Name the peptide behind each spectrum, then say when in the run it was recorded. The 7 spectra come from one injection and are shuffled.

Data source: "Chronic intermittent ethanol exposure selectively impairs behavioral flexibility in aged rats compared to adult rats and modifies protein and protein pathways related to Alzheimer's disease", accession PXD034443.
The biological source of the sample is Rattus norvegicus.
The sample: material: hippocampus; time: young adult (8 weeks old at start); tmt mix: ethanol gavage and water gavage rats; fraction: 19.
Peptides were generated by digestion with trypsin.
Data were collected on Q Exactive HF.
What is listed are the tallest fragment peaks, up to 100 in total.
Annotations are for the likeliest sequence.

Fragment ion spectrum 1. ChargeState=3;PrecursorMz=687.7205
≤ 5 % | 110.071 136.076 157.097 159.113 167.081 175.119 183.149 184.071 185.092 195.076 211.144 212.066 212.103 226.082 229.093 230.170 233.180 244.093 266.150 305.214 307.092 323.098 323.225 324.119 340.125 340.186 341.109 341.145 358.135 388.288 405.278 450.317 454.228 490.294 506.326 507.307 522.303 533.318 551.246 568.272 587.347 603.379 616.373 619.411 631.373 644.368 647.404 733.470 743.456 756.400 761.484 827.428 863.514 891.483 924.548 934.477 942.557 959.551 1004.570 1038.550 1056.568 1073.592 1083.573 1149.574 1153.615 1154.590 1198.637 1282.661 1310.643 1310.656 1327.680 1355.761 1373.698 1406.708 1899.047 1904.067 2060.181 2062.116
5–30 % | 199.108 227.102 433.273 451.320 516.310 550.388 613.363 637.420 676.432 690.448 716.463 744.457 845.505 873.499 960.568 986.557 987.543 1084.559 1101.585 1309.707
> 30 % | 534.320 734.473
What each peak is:
734.47 → y4
534.32 → b2
451.32 → y1
1101.59 → b7
744.46 → b4
873.50 → b5
637.42 → y3
987.54 → b6
550.39 → y2
433.27 → b1
716.46 → y4-H2O
227.10 → internal PE
1084.56 → b7-NH3
960.57 → y6
845.51 → y5-H2O
199.11 → internal TP
516.31 → b2-H2O
613.36 → b3-H2O
185.09 → internal PS
631.37 → b3
305.21 → intact tag
1073.59 → a7
157.10 → internal PS-CO
167.08 → internal PS-H2O
942.56 → y6-H2O
183.15 → internal PI-CO
863.51 → y5
1327.68 → b9
1198.64 → b8
229.09 → internal NN
506.33 → a2
340.19 → internal PIE
226.08 → internal EN-H2O
603.38 → a3
211.14 → internal PI
244.09 → internal EN
568.27 → internal PIENN
341.15 → internal NPE
212.10 → internal NP
454.23 → internal PIEN
340.13 → internal ENN-H2O
1310.66 → b9-NH3
959.55 → a6
405.28 → a1
358.14 → internal ENN
1083.57 → b7-H2O
619.41 → y3-H2O
Likeliest peptide: [+304.2071]-QTPIENNPEPSVK[+304.2071] (confidence 0.99)
Retention time: 48.0 min

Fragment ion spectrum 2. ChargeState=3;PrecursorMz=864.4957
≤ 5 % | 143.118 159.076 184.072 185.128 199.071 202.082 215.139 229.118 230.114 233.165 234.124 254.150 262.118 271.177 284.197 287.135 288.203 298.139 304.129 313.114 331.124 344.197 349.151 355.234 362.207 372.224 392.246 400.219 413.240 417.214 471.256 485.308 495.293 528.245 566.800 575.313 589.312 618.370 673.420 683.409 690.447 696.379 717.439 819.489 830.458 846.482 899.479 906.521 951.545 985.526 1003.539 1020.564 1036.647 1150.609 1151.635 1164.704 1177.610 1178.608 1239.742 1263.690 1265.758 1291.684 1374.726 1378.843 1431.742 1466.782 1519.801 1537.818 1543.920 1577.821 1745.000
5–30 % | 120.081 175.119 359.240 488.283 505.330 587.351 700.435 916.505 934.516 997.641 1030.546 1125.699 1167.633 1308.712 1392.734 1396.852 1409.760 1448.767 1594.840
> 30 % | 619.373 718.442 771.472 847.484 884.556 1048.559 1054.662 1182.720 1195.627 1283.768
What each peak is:
1195.63 → b8
1283.77 → y13
847.48 → b5
718.44 → b4
1054.66 → y10
1182.72 → y12
619.37 → b3
1048.56 → b7
884.56 → y8
771.47 → y7
120.08 → imm F
934.52 → b6
1396.85 → y14
916.51 → b6-H2O
1030.55 → b7-H2O
1125.70 → y11
700.44 → y6
997.64 → y9
1308.71 → b9
587.35 → y5
1409.76 → b10
175.12 → y1
1167.63 → a8
359.24 → y3
488.28 → y4
505.33 → b2
1448.77 → b11-H2O
1392.73 → b10-NH3
1594.84 → b13
202.08 → internal SN
392.25 → b1
830.46 → b5-NH3
690.45 → a4
1178.61 → b8-NH3
1537.82 → b12
313.11 → internal ESN-H2O
1543.92 → y15
287.14 → internal TGAG
1020.56 → a7
1177.61 → b8-H2O
234.12 → internal NF-CO
349.15 → internal SNF
288.20 → y2
271.18 → y2-NH3
1265.76 → y13-H2O
229.12 → internal VE
1466.78 → b11
215.14 → internal IT
159.08 → internal TG
819.49 → a5
331.12 → internal ESN
1577.82 → b13-NH3
262.12 → internal NF
1378.84 → y14-H2O
355.23 → internal AGIL
906.52 → a6
362.21 → internal FIT
1519.80 → b12-H2O
1291.68 → b9-NH3
344.20 → internal FIT-H2O
184.07 → internal SN-H2O
284.20 → internal GIL
230.11 → internal TGA
1164.70 → y12-H2O
471.26 → y4-NH3
1745.00 → y17
413.24 → internal ALVE
185.13 → internal LA
683.41 → y6-NH3
1036.65 → y10-H2O
Likeliest peptide: [+304.2071]-SLNVESNFITGAGILALVEALR (confidence 0.99)
Retention time: 107.0 min

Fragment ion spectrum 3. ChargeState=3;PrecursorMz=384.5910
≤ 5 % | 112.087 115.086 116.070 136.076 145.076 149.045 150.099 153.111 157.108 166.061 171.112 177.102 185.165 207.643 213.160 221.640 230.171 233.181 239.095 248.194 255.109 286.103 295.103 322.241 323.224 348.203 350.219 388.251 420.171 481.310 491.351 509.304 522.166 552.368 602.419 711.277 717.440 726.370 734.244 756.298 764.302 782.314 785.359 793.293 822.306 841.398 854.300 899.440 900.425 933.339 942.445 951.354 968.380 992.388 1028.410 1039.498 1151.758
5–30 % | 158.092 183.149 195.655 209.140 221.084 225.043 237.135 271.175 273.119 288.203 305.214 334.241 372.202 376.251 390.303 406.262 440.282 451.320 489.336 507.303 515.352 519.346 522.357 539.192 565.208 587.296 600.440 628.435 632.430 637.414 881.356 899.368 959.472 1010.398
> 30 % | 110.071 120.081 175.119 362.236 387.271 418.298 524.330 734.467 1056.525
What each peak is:
418.30 → b1
524.33 → y4
110.07 → imm H
175.12 → y1
734.47 → y6
387.27 → y3
305.21 → intact tag
628.44 → b3
390.30 → a1
637.41 → y5
288.20 → y2
209.14 → internal HV-CO
237.14 → internal HV
515.35 → b2
600.44 → a3
158.09 → y1-NH3
271.18 → y2-NH3
507.30 → y4-NH3
112.09 → imm R-NH3
185.17 → internal VL-CO
350.22 → internal LHV
348.20 → internal PLH
1151.76 → prec
213.16 → internal VL
157.11 → y1-H2O
717.44 → y6-NH3
Likeliest peptide: [+304.2071]-IPLHVLR (confidence 0.99)
Retention time: 53.8 min

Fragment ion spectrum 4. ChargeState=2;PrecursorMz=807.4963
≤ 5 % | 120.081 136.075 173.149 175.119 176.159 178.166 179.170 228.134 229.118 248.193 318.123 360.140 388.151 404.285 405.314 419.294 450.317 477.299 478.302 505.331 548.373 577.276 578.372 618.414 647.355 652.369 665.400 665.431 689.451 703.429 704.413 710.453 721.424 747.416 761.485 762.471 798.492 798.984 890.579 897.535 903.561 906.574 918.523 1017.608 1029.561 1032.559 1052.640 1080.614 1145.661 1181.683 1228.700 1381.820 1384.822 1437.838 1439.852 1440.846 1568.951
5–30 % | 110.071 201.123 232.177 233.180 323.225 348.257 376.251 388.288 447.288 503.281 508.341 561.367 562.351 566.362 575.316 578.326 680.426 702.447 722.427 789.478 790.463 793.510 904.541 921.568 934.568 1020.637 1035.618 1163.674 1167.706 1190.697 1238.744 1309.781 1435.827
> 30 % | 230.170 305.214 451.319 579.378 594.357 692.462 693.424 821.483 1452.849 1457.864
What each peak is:
451.32 → y1
579.38 → y2
693.42 → b4
821.48 → b5
594.36 → b3
305.21 → intact tag
680.43 → y3
376.25 → b1
447.29 → b2
934.57 → b6
921.57 → y5
793.51 → y4
562.35 → y2-NH3
1035.62 → b7
1020.64 → y6
1238.74 → y8
348.26 → a1
1167.71 → y7
904.54 → y5-NH3
566.36 → a3
1163.67 → b8
561.37 → y2-H2O
798.98 → prec-NH3(2+)
665.43 → a4
1017.61 → b7-H2O
1145.66 → b8-H2O
903.56 → y5-H2O
120.08 → imm F
798.49 → prec-H2O(2+)
906.57 → a6
419.29 → a2
228.13 → internal VQ
Likeliest peptide: [+304.2071]-AAFVQLTQK[+304.2071] (confidence 0.99)
Retention time: 67.2 min

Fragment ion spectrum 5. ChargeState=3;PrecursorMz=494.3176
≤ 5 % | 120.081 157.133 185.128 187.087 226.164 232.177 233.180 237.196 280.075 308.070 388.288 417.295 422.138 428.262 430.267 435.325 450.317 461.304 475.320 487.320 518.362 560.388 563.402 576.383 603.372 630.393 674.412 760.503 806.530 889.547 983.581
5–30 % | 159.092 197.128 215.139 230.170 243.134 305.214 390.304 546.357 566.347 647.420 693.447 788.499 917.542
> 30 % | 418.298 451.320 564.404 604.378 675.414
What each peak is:
675.41 → b3
451.32 → y1
604.38 → b2
564.40 → y2
418.30 → b1
788.50 → b4
693.45 → y3
917.54 → b5
305.21 → intact tag
390.30 → a1
215.14 → internal LE-CO
647.42 → a3
243.13 → internal LE
159.09 → imm W
576.38 → a2
806.53 → y4
760.50 → a4
157.13 → internal AL-CO
185.13 → internal AL
889.55 → a5
226.16 → y1(2+)
Likeliest peptide: [+304.2071]-IWALELK[+304.2071] (confidence 0.99)
Retention time: 88.5 min

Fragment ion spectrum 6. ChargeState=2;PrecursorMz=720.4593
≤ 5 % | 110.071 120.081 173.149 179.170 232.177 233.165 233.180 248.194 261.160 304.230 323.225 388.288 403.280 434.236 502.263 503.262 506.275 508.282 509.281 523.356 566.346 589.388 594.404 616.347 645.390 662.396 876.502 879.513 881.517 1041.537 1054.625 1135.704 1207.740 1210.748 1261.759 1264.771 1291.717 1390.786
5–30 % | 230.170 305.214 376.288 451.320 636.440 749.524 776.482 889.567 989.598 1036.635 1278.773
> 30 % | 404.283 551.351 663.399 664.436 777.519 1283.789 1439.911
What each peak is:
663.40 → y3
1439.91 → prec
664.44 → b3
777.52 → b4
404.28 → b1
551.35 → b2
451.32 → y1
776.48 → y4
1036.64 → y6
376.29 → a1
305.21 → intact tag
636.44 → a3
989.60 → b6
889.57 → y5
749.52 → a4
566.35 → y2
523.36 → a2
261.16 → internal FL
120.08 → imm F
645.39 → y3-H2O
233.17 → internal FL-CO
Likeliest peptide: [+304.2071]-VFLLPDK[+304.2071] (confidence 0.99)
Retention time: 81.4 min

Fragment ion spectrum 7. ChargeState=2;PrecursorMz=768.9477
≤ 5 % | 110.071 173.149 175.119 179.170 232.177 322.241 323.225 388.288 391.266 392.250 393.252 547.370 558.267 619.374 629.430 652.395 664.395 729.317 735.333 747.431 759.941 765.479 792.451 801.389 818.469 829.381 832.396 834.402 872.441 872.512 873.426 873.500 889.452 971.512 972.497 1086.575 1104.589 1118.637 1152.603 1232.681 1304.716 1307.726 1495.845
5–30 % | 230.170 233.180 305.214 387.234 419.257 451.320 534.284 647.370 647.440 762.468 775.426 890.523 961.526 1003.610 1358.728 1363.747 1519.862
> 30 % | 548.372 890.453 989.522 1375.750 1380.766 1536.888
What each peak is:
890.45 → b5
1536.89 → prec
548.37 → y2
989.52 → b6
534.28 → b2
647.44 → y3
775.43 → b4
647.37 → b3
451.32 → y1
762.47 → y4
961.53 → a6
305.21 → intact tag
1003.61 → y6
890.52 → y5
419.26 → b1
873.43 → b5-NH3
1118.64 → y7
972.50 → b6-NH3
759.94 → prec-H2O(2+)
747.43 → a4
873.50 → y5-NH3
619.37 → a3
1086.58 → b7
872.44 → b5-H2O
971.51 → b6-H2O
872.51 → y5-H2O
629.43 → y3-H2O
391.27 → a1
Likeliest peptide: [+304.2071]-NDLQDVPK[+304.2071] (confidence 0.99)
Retention time: 47.5 min